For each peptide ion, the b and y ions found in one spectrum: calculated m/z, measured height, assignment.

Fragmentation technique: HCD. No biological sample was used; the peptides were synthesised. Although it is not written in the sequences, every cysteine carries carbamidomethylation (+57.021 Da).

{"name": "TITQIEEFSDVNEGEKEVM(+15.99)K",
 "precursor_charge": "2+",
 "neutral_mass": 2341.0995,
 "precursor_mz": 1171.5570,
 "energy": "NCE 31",
 "mzs": [147.113, 215.139, 294.148, 316.187, 393.217, 444.245, 522.259, 557.329, 650.354, 686.372, 764.353, 779.397, 815.415, 828.875, 836.418, 893.396, 949.938, 962.483, 965.461, 1013.967, 1049.515, 1064.491, 1079.504, 1164.542, 1178.572, 1263.610, 1293.599, 1380.631, 1527.700, 1656.742, 1785.785, 1898.869],
 "intensities": [6, 100, 43, 22, 24, 73, 20, 35, 39, 14, 4, 10, 12, 6, 33, 10, 14, 6, 14, 12, 4, 35, 37, 8, 25, 4, 22, 45, 33, 25, 35, 8],
 "assignment": ["y1", "b2", "y2", "b3", "y3", "b4", "y4", "b5", "y5", "b6", "y13^2", "y6", "b7", "y14^2", "y7", "y15^2", "y16^2", "b8", "y8", "y17^2", "b9", "y18^2", "y9", "b10", "y10", "b11", "y11", "y12", "y13", "y14", "y15", "y16"]}

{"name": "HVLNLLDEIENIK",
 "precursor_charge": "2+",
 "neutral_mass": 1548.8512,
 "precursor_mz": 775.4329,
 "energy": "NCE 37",
 "mzs": [147.113, 237.135, 260.197, 345.719, 350.219, 374.240, 403.232, 464.262, 467.753, 503.282, 577.346, 616.366, 690.430, 745.409, 805.457, 860.436, 934.499, 973.520, 1047.583, 1086.604, 1176.626, 1200.647, 1290.669, 1313.731, 1412.800],
 "intensities": [23, 100, 11, 3, 13, 21, 2, 11, 2, 22, 20, 13, 13, 12, 15, 12, 30, 10, 8, 5, 8, 7, 3, 19, 3],
 "assignment": ["y1", "b2", "y2", "b6^2", "b3", "y3", "b7^2", "b4", "b8^2", "y4", "b5", "y5", "b6", "y6", "b7", "y7", "b8", "y8", "b9", "y9", "b10", "y10", "b11", "y11", "y12"]}

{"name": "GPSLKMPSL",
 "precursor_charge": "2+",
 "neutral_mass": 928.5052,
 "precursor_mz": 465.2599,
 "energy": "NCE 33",
 "mzs": [132.102, 155.081, 219.134, 242.114, 316.187, 355.198, 356.197, 436.749, 447.227, 483.293, 575.322, 614.333, 688.406, 711.386, 775.438, 798.418],
 "intensities": [59, 59, 23, 30, 100, 11, 9, 20, 40, 14, 41, 56, 14, 3, 35, 21],
 "assignment": ["y1", "b2", "y2", "b3", "y3", "b4", "b7^2", "y8^2", "y4", "b5", "y5", "b6", "y6", "b7", "y7", "b8"]}

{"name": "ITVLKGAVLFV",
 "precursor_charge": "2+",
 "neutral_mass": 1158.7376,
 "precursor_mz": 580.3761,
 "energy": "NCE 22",
 "mzs": [118.086, 215.139, 265.155, 314.207, 378.239, 391.760, 427.292, 448.302, 473.310, 477.307, 521.837, 555.386, 605.366, 683.445, 733.461, 782.513, 846.545, 895.598, 945.613, 1042.666, 1046.661],
 "intensities": [15, 28, 100, 5, 12, 2, 7, 25, 4, 3, 41, 4, 2, 5, 6, 23, 9, 89, 19, 16, 5],
 "assignment": ["y1", "b2", "y2", "b3", "y3", "b8^2", "b4", "b9^2", "y9^2", "y4", "b10^2", "b5", "y6", "b7", "y7", "b8", "y8", "b9", "y9", "b10", "y10"]}

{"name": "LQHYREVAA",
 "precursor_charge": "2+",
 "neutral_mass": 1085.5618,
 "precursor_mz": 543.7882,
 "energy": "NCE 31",
 "mzs": [161.092, 242.150, 349.690, 379.209, 414.212, 423.217, 463.746, 487.246, 499.264, 545.304, 708.367, 827.416, 845.426, 926.484, 973.485],
 "intensities": [12, 18, 4, 12, 33, 72, 20, 4, 12, 11, 52, 13, 100, 6, 8],
 "assignment": ["y2", "b2", "b5^2", "b3", "b6^2", "y7^2", "b7^2", "y8^2", "b8^2", "y5", "y6", "b6", "y7", "b7", "y8"]}

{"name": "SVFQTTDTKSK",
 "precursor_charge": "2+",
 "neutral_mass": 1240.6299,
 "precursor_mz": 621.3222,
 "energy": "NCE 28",
 "mzs": [147.113, 187.108, 234.145, 334.176, 362.240, 454.738, 463.287, 528.272, 563.282, 577.806, 578.314, 679.362, 780.410, 908.468, 1055.537, 1095.532],
 "intensities": [8, 41, 10, 12, 5, 7, 15, 99, 5, 7, 10, 35, 100, 39, 75, 4],
 "assignment": ["y1", "b2", "y2", "b3", "y3", "y8^2", "y4", "y9^2", "b5", "y10^2", "y5", "y6", "y7", "y8", "y9", "b10"]}

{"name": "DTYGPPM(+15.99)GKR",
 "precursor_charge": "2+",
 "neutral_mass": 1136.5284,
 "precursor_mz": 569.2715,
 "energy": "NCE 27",
 "mzs": [175.119, 217.082, 351.192, 379.703, 437.167, 461.234, 511.758, 604.324, 701.376, 758.398, 921.461],
 "intensities": [7, 20, 47, 47, 20, 100, 40, 13, 60, 73, 27],
 "assignment": ["y1", "b2", "y6^2", "y7^2", "b4", "y8^2", "y9^2", "y5", "y6", "y7", "y8"]}

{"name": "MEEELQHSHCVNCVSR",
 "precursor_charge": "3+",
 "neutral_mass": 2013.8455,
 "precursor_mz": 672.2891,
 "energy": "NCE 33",
 "mzs": [175.119, 261.090, 262.151, 361.219, 390.133, 447.700, 516.229, 519.176, 521.250, 559.745, 561.238, 628.275, 632.260, 635.293, 641.253, 692.304, 734.361, 748.846, 813.367, 827.824, 877.888, 894.392, 897.377, 942.410, 1031.451, 1118.483, 1121.468, 1255.542, 1383.600],
 "intensities": [16, 65, 10, 6, 16, 4, 11, 10, 10, 15, 3, 47, 5, 36, 7, 12, 24, 33, 42, 2, 100, 40, 3, 55, 27, 38, 4, 15, 3],
 "assignment": ["y1", "b2", "y2", "y3", "b3", "y7^2", "y8^2", "b4", "y4", "y9^2", "b9^2", "y10^2", "b5", "y5", "b10^2", "y11^2", "y6", "y12^2", "y13^2", "b13^2", "y14^2", "y7", "b7", "y15^2", "y8", "y9", "b9", "y10", "y11"]}